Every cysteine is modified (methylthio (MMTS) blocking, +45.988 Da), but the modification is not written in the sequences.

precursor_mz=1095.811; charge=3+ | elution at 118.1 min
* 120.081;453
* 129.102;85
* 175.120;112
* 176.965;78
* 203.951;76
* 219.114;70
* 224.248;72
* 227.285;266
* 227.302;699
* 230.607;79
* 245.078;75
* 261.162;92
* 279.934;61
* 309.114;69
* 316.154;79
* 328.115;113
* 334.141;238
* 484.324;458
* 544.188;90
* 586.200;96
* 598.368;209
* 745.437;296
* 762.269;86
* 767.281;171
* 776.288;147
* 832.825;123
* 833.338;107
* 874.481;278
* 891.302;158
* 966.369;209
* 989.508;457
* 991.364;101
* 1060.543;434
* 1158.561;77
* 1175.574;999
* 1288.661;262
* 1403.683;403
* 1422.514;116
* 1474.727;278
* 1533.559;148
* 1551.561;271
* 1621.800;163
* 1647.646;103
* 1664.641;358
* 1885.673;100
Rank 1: ESDETVCRPDDEELFADIDADEFNPVLR (confidence 0.98)
Mods: only the fixed ones
Chemical formula: C138H209N35O54S2
Calculated mass: 3284.4126 Da
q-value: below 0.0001
Stretches of unproven order: E1-R8, P9-E12, P25-L27
Peak assignments:
1175.57	y10
484.32	y4
989.51	y8
120.08	immonium F
1060.54	y9
1403.68	y12
1664.64	b14
745.44	y6
874.48	y7
1474.73	y13
1551.56	b13
1288.66	y11
334.14	FAD internal
966.37	b8
598.37	y5
767.28	b13-H2O^2
1621.80	y14
1533.56	b13-H2O
776.29	b13^2
832.83	b14^2
1422.51	b12
328.12	PDD internal
175.12	y1
586.20	PDDEE internal
261.16	LF internal
544.19	b5-H2O
245.08	DE internal
219.11	FA internal

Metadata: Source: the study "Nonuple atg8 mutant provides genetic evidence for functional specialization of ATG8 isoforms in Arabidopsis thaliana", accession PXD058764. Source organism: Arabidopsis thaliana. Sample conditions: strain: Col-0; material: seedlings, 7-day-old; extract: streptavidin pull-down of biotinylated proteins, on-bead trypsin digest. For digestion, trypsin was used. The mass spectrometer used was Orbitrap Exploris 480, with HCD as the fragmentation method.